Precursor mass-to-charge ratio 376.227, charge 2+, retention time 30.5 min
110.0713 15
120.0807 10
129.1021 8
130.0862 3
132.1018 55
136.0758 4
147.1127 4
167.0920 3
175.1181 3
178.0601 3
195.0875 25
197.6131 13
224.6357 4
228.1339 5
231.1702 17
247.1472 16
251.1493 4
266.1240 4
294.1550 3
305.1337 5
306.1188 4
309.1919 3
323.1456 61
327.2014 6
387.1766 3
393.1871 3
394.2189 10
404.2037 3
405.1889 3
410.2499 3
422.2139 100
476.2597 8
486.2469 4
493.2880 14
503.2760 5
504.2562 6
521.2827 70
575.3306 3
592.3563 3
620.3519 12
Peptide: GHQVVVL, 0.99
Modifications: none | Theoretical neutral mass: 750.4388 Da | Matched intensity: 81% | Bonds covered: 5 of 6 | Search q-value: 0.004 | Neutral mass: 750.439 Da | Cleavage: one end was not made by the enzyme
Marked peaks:
| m/z | ion |
|---|---|
| 110.07 | imm(H) |
| 132.10 | y1 |
| 167.09 | a2 |
| 195.09 | b2 |
| 228.13 | QV internal |
| 231.17 | y2 |
| 266.12 | HQ internal |
| 305.13 | b3-18 |
| 306.12 | b3-17 |
| 323.15 | b3 |
| 327.20 | QVV internal |
| 394.22 | a4 |
| 404.20 | b4-18 |
| 405.19 | b4-17 |
| 422.21 | b4 |
| 493.29 | a5 |
| 503.28 | b5-18 |
| 504.26 | b5-17 |
| 521.28 | b5 |
| 592.36 | a6 |
| 620.35 | b6 |

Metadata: Recorded for this sample: run type: standard; material: synthetic tryptic peptide pool. The instrument was Orbitrap Fusion ETD, and the fragmentation method was HCD. The sample consists of synthetic peptides.